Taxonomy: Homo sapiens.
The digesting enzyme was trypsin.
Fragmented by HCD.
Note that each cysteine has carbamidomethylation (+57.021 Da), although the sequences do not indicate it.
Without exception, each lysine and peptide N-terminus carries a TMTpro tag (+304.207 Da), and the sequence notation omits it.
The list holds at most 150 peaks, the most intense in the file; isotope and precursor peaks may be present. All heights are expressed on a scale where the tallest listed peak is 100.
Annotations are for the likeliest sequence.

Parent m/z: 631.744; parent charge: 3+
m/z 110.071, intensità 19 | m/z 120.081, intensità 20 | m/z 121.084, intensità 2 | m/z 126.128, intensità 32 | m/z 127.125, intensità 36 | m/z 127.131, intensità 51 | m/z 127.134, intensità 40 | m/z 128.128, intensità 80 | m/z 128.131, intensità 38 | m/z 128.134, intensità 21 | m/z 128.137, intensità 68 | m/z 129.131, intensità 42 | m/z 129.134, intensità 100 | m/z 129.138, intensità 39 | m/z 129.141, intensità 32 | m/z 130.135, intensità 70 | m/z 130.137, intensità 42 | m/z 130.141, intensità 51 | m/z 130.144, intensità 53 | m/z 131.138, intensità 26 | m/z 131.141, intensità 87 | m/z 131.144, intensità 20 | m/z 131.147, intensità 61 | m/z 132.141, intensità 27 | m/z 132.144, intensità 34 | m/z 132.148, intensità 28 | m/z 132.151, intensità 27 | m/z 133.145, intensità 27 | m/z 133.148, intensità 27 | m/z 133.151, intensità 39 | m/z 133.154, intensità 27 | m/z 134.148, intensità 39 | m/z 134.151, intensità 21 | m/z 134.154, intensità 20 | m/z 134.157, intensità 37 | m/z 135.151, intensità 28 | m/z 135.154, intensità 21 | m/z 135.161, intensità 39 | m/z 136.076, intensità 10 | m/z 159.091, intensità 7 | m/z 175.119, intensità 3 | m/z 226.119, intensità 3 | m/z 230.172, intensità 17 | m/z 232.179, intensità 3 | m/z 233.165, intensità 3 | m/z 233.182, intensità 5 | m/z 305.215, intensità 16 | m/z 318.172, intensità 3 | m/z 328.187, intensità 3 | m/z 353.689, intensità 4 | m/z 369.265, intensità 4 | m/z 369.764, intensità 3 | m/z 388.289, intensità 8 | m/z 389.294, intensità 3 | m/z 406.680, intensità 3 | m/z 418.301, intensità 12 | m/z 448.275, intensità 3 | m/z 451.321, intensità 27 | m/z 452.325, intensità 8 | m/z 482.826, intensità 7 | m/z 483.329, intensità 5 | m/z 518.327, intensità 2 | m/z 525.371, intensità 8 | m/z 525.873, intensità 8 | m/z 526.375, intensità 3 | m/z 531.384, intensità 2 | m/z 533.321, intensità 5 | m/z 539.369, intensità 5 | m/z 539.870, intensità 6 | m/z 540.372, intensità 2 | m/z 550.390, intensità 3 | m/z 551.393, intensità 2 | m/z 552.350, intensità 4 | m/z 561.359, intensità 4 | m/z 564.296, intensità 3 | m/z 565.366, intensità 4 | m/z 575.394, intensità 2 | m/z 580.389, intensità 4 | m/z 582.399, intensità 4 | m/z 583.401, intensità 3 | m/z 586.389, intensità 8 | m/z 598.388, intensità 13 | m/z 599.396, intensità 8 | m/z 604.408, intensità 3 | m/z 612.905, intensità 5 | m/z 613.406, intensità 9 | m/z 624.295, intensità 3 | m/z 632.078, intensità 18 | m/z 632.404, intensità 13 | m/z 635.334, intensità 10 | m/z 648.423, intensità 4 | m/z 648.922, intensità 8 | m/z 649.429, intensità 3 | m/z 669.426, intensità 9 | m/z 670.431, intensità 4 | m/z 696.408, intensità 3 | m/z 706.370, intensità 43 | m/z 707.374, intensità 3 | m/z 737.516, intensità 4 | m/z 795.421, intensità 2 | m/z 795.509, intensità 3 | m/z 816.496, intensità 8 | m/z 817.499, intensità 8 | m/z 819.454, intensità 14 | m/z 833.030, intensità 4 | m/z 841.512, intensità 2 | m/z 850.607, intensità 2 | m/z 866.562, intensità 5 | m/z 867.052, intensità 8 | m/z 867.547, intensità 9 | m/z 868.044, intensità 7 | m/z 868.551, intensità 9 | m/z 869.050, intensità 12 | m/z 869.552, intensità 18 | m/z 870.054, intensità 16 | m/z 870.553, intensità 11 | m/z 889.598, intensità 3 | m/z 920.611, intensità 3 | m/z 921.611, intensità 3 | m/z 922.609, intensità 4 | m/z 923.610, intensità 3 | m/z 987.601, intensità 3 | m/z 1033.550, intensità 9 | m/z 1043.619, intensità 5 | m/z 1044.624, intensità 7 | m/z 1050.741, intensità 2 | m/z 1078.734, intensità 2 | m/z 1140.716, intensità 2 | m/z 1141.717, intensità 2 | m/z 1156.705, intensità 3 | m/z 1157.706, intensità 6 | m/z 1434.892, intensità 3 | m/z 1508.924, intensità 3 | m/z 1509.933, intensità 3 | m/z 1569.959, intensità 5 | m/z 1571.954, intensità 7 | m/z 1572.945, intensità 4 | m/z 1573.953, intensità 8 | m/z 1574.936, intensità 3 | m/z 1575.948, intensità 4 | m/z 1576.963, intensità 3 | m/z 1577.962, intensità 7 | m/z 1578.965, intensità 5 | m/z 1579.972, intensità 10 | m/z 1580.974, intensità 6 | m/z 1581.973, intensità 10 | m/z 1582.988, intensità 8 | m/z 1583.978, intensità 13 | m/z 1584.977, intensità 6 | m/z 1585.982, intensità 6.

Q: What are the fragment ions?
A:
mz,ion
120.081,Imm-F
121.084,Imm-F iso1
126.128,reporter ion
127.125,reporter ion
127.131,reporter ion
127.134,reporter ion
128.128,reporter ion
128.131,reporter ion
128.134,reporter ion
128.137,reporter ion
129.131,reporter ion
129.134,reporter ion
129.138,reporter ion
129.141,reporter ion
130.135,reporter ion
130.137,reporter ion
130.141,reporter ion
130.144,reporter ion
131.138,reporter ion
131.141,reporter ion
131.144,reporter ion
131.147,reporter ion
132.141,reporter ion
132.144,reporter ion
132.148,reporter ion
132.151,reporter ion
133.145,reporter ion
133.148,reporter ion
133.151,reporter ion
133.154,reporter ion
134.148,reporter ion
134.151,reporter ion
134.154,reporter ion
134.157,reporter ion
135.151,reporter ion
135.154,reporter ion
135.161,reporter ion
305.215,whole tag
369.265,b_1 2+
369.764,b_1 2+ iso1
451.321,y_1
452.325,y_1 iso1
482.826,b_4 2+
483.329,b_4 2+ iso1
539.369,b_5 2+
539.870,b_5 2+ iso1
540.372,b_5 2+ iso2
598.388,y_2
599.396,y_2 iso1
612.905,b_6 2+
648.423,b_7 2+
669.426,y_3
670.431,y_3 iso1
737.516,b_1
816.496,y_4
817.499,y_4 iso1
850.607,b_2
1043.619,y_7
1044.624,y_7 iso1
1156.705,y_8

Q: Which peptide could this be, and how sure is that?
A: KIGGIFAFK - high

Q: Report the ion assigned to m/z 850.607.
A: Identity of m/z 850.607: b_2 - the first 2 residues (KI), charge 1+.

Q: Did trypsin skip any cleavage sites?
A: 1; cleavage was missed after K1.

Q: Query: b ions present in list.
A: b1, b2, b4, b5, b6 and b7.